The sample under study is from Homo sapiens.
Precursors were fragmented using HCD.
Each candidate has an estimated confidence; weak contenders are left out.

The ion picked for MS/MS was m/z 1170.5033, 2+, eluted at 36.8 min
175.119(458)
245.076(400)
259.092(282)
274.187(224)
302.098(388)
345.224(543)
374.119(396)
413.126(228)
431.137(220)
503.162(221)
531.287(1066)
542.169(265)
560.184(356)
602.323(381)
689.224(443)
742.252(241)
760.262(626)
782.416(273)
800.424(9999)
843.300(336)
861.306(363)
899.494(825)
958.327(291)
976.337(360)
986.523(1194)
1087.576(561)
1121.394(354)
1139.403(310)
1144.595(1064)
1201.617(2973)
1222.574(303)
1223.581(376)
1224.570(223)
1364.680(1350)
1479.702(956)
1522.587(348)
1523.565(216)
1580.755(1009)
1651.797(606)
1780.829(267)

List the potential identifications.
GEDEEEATDYGGTSVPTAGEAVR [0.99]

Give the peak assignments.
- 175.119: y(1)+
- 245.076: internal ED
- 259.092: internal EE
- 274.187: y(2)+
- 302.098: b(3)+
- 345.224: y(3)+
- 374.119: internal EDE
- 413.126: b(4)-H2O+
- 431.137: b(4)+
- 503.162: internal EDEE
- 531.287: y(5)+
- 542.169: b(5)-H2O+
- 560.184: b(5)+
- 602.323: y(6)+
- 689.224: b(6)+
- 742.252: b(7)-H2O+
- 760.262: b(7)+
- 782.416: y(8)-H2O+
- 800.424: y(8)+
- 843.300: b(8)-H2O+
- 861.306: b(8)+
- 899.494: y(9)+
- 958.327: b(9)-H2O+
- 976.337: b(9)+
- 986.523: y(10)+
- 1087.576: y(11)+
- 1121.394: b(10)-H2O+
- 1139.403: b(10)+
- 1144.595: y(12)+
- 1201.617: y(13)+
- 1364.680: y(14)+
- 1479.702: y(15)+
- 1522.587: b(15)-H2O+
- 1580.755: y(16)+
- 1651.797: y(17)+
- 1780.829: y(18)+

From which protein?
Tigger transposable element-derived protein 5 (TIGD5, Q53EQ6), residues 571 to 593.

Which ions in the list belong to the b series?
b3, b4, b5, b6, b7, b8, b9 and b10.